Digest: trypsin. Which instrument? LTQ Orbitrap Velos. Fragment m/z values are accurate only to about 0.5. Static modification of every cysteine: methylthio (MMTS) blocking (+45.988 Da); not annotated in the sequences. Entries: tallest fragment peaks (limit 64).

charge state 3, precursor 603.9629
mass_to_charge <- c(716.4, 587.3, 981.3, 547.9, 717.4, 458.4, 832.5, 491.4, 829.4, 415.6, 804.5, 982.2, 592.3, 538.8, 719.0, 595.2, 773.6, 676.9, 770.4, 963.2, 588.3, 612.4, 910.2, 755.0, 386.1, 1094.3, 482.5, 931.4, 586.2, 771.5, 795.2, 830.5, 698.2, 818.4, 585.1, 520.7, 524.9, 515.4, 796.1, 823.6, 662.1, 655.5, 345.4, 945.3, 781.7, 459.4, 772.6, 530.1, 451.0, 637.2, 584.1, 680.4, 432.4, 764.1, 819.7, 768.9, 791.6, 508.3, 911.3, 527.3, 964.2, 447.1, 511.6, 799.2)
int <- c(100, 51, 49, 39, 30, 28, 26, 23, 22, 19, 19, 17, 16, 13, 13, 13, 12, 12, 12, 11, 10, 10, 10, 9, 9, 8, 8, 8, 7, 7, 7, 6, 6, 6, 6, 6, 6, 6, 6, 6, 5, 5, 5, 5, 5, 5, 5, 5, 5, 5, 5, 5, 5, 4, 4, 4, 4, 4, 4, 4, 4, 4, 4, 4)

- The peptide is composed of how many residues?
  Length: 17 residues.

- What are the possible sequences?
  TTAASTFDDALEEPLTK
How sure: 0.99
Alternatives: none

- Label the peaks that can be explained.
  458.4 y4+, 459.4 y4+ isotope, 491.4 b10++, 508.3 y9++, 538.8 b11-H2O++, 547.9 b11++, 587.3 y5+, 588.3 y5+ isotope, 612.4 b12++, 676.9 b13++, 680.4 b7+, 716.4 y6+, 717.4 y6+ isotope, 768.9 y14++, 795.2 b8+, 804.5 y15++, 829.4 y7+, 830.5 y7+ isotope, 832.5 b16++, 910.2 b9+, 911.3 b9+ isotope, 981.3 b10+, 982.2 b10+ isotope, 1094.3 b11+

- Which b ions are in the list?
  b7, b8, b9, b10, b11, b12, b13 and b16.

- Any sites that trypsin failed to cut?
  No.

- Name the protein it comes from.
  Uncharacterized protein (BEMITA_LOCUS2894, A0A9P0A067), residues 224 to 240.

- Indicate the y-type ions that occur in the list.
  y4, y5, y6, y7, y9, y14 and y15.